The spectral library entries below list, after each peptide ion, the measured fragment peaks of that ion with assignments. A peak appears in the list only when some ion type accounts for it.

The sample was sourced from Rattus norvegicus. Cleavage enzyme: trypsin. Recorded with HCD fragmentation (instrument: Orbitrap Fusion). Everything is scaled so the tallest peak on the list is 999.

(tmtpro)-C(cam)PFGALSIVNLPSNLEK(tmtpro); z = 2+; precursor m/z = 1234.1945
299.135 [59] PSN internal
302.150 [62] PFG internal
305.215 [366] cleaved tag
373.187 [112] PFGA internal
412.218 [61] NLPS internal
437.250 [283] a1
451.320 [650] y1
465.245 [999] b1
486.271 [89] PFGAL internal
580.362 [279] y2
693.445 [110] y3
709.366 [221] b3
766.387 [156] b4
807.491 [77] y4
809.429 [80] a5
837.424 [272] b5
894.521 [74] y5
922.511 [69] a6
950.506 [181] b6
991.574 [702] y6
1019.527 [87] b7-18
1037.540 [184] b7
1104.660 [92] y7
1132.611 [153] b8-18
1218.699 [81] y8
1219.705 [95] y8 iso1
1249.683 [60] b9
Reliability: 0.99

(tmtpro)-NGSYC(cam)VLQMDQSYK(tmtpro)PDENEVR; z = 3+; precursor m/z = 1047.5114
136.076 [112] Imm-Y
175.119 [622] y1
257.160 [91] y2-17
274.187 [633] y2
305.215 [831] cleaved tag
419.258 [344] b1
517.273 [295] y4
535.316 [111] a3
563.311 [313] b3
645.850 [112] y8^2+
646.315 [809] y5
698.379 [150] a4
726.373 [246] b4
825.919 [96] y11-18^2+
826.420 [142] y11-17^2+
834.927 [138] y11^2+
858.395 [999] y7
886.404 [475] b5
957.477 [99] a6
985.473 [393] b6
1098.555 [283] b7
Reliability: 0.99

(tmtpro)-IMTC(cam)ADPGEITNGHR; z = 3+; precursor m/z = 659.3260
155.081 [216] PG internal
158.092 [62] y1-17
175.119 [424] y1
204.080 [42] C(cam)A-28 internal
232.075 [74] C(cam)A internal
262.086 [62] TC(cam) internal
284.124 [427] ADP internal
305.214 [178] cleaved tag
312.178 [62] y2
347.102 [181] C(cam)AD internal
369.199 [119] y3
390.303 [255] a1
397.208 [39] PGEI internal
418.298 [999] b1
466.215 [65] y4-17
483.242 [145] y4
490.749 [157] y9^2+
549.338 [636] b2
584.289 [458] y5
632.375 [240] b3-18
650.386 [309] b3
697.374 [412] y6
782.421 [67] a4
808.405 [39] y7-18
810.417 [113] b4
826.416 [146] y7
865.427 [55] y8-18
866.414 [55] y8-17
881.453 [64] b5
883.437 [418] y8
963.465 [85] y9-17
980.490 [681] y9
996.480 [255] b6
Reliability: 0.99